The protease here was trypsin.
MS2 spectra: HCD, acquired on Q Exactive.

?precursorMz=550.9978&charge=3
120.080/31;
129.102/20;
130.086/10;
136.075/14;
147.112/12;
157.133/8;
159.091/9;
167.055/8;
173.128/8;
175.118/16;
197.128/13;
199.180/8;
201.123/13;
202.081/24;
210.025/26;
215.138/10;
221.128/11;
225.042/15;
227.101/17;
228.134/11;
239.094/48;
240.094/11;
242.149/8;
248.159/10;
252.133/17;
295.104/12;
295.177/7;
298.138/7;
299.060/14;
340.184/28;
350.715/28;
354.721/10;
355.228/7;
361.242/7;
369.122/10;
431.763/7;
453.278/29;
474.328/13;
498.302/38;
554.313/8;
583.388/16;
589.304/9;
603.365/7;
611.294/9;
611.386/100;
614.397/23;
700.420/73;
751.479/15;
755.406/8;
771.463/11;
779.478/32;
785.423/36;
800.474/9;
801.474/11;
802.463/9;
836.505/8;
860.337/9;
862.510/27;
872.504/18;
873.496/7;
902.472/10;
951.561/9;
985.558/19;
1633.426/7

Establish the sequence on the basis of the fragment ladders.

The precursor ion at m/z 550.9978 carries charge 3+, so its neutral mass is 1649.972 Da.

y ions: C-terminus first, starting mass water plus a proton (19.018):
y1 147.112: +128.094 = K
y2 248.159: +101.047 = T
y3 361.242: +113.083 = L/I
y4 474.328: +113.086 = L/I
y5 603.365: +129.037 = E
y6 700.420: +97.055 = P
y7 771.463: +71.043 = A
y8 872.504: +101.041 = T
From the final y ion to the whole peptide (MH+): 778.47 = a stretch that the mass alone does not identify

b ions read from the N-terminal end; the starting point is a proton (1.007):
b 498.302: +497.295 = a stretch that the mass alone does not identify
b 611.386: +113.084 = L/I
b 779.478: +168.092 = tentatively A + P, order unknown
b 951.561: +172.083 = tentatively A + T, order unknown

Together the steps give <497.295>L<168.092>TAPELLTK, with each open stretch written as its mass. Mass does not tell L from I, so L stands for either.

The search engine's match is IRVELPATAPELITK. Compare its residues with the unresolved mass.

497.295: IRVE, 497.296 by calculation
168.092: PA, 168.090 by calculation
The whole peptide comes to 1649.972 Da, against 1649.972 measured.

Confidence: 99%
Assigned peaks:
m/z 147.112: y1
m/z 248.159: y2
m/z 361.242: y3
m/z 474.328: y4
m/z 603.365: y5
m/z 700.420: y6
m/z 350.715: y6(2+)
m/z 771.463: y7
m/z 872.504: y8
m/z 498.302: b4
m/z 611.386: b5
m/z 354.721: b6(2+)
m/z 779.478: b7
m/z 951.561: b9
m/z 129.102: y1-18
m/z 130.086: y1-17
m/z 862.510: b8-18
m/z 431.763: b8-18(2+)
m/z 583.388: a5
m/z 751.479: a7
m/z 298.138: internal-APE
m/z 340.184: internal-ELP
m/z 554.313: internal-PELIT